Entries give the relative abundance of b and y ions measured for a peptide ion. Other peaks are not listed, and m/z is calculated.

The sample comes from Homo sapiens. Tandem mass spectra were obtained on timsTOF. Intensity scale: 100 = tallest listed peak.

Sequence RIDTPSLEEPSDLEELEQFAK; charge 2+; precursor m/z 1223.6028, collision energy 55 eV
365.218 34 y3
486.267 100 b4
493.277 21 y4
735.404 34 y6
783.436 64 b7
993.489 8 y8
1041.521 41 b9
1106.573 31 y9
1221.600 34 y10
1225.606 32 b11

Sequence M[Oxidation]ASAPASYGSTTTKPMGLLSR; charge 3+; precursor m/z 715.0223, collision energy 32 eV
219.080 82 b2
306.112 96 b3
375.235 39 y3
377.149 81 b4
545.341 18 y5
602.840 53 y11 2+
756.398 56 y14 2+
773.434 73 y7
799.914 45 y15 2+
835.433 45 y16 2+
883.959 100 y17 2+
901.529 58 y8
919.477 65 y18 2+
962.993 45 y19 2+
998.512 25 y20 2+
1002.576 43 y9
1103.624 18 y10
1141.483 8 b12
1204.672 52 y11
1291.704 48 y12

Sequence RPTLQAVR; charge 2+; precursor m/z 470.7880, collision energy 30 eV
274.187 86 y2
345.224 38 y3
355.209 57 b3
596.352 100 b5
667.389 53 b6
687.415 44 y6
766.457 41 b7
784.468 48 y7

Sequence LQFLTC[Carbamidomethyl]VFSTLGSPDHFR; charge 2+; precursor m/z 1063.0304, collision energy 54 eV
389.218 74 b3
758.358 43 y6
763.381 55 b6
1116.543 59 y10
1263.612 100 y11

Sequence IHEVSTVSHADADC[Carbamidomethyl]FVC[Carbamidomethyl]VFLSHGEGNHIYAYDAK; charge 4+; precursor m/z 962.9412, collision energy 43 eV
251.150 63 b2
380.193 38 b3
479.261 12 b4
495.754 20 b9 2+
496.240 28 y4
531.272 58 b10 2+
566.293 29 b5
588.786 46 b11 2+
624.304 40 b12 2+
730.341 100 y6
837.897 42 y15 2+
853.441 22 b8
884.902 30 b16 2+
990.500 27 b9
1061.537 26 b10
1164.049 54 y20 2+
1301.578 21 y22 2+
1542.174 36 y27 2+